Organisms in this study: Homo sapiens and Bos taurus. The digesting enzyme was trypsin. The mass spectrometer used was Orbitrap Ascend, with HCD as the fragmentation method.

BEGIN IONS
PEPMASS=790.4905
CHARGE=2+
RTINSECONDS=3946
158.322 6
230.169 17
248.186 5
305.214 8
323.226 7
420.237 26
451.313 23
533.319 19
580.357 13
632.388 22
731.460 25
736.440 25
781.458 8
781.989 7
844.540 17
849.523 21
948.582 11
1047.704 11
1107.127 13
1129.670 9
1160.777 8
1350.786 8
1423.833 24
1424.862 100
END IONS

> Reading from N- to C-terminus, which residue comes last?
K, lysine.

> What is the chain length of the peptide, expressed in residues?
Residue count: 9.

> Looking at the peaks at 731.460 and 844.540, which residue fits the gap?
Gap of 113.080 observed, consistent with residue mass 113.084 for leucine or isoleucine (L/I).

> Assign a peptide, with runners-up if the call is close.
(tmtpro)-DIVVLGVEK(tmtpro) [very strong]

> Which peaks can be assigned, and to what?
305.214 intact tag, 420.237 b1+, 451.313 y1+, 533.319 b2+, 580.357 y2+, 632.388 b3+, 731.460 b4+, 736.440 y4+, 781.989 p-NH3++, 844.540 b5+, 849.523 y5+, 948.582 y6+, 1129.670 b8+

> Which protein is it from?
Proteasome subunit alpha type-7 (PSMA7, O14818, Homo sapiens), residues 39 to 47 (other genes whose proteins hold it: 1).